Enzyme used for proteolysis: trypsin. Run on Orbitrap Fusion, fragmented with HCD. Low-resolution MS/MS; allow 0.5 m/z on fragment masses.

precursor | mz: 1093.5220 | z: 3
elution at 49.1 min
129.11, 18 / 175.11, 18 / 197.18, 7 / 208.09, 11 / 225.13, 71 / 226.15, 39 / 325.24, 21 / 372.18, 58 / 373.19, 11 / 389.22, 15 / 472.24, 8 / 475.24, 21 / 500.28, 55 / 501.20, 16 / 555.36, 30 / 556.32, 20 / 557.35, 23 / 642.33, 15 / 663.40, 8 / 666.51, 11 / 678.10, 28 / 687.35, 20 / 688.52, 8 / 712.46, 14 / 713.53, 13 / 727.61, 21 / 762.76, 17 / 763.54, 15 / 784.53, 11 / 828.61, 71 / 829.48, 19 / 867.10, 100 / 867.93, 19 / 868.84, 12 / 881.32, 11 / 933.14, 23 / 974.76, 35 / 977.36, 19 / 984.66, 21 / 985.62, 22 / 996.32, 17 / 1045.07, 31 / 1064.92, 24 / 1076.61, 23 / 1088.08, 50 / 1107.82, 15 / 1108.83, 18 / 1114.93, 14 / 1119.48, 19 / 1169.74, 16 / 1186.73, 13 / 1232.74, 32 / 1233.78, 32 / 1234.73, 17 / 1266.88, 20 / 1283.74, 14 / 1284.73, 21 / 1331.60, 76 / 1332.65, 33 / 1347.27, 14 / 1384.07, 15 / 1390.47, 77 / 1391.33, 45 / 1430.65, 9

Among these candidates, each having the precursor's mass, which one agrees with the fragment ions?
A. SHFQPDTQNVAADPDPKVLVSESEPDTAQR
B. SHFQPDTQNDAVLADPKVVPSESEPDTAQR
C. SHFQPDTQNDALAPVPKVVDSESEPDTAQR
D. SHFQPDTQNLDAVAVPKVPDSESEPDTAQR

SHFQPDTQNLDAVAVPKVPDSESEPDTAQR (D). Matching b and y ions: 17 for A, 16 for B, 16 for C and 22 for D.

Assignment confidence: confident
Explained peaks:
- y1+, 175.11
- y4+, 475.24
- y6+, 687.35
- y10+, 1119.48
- y12+, 1331.60
- y13+, 1430.65
- y15++, 828.61
- y22++, 1169.74
- y26++, 1390.47
- y29+++, 1064.92
- b2+, 225.13
- b3+, 372.18
- b4+, 500.28
- b6+, 712.46
- b11+, 1283.74
- b12++, 678.10
- b13++, 727.61
- b14++, 762.76
- b18++, 974.76
- a2+, 197.18
- a4+, 472.24
- b11++ or y18+++, 642.33
- b3+ isotope, 373.19
- b4+ isotope, 501.20
- y6+ isotope, 688.52
- y12+ isotope, 1332.65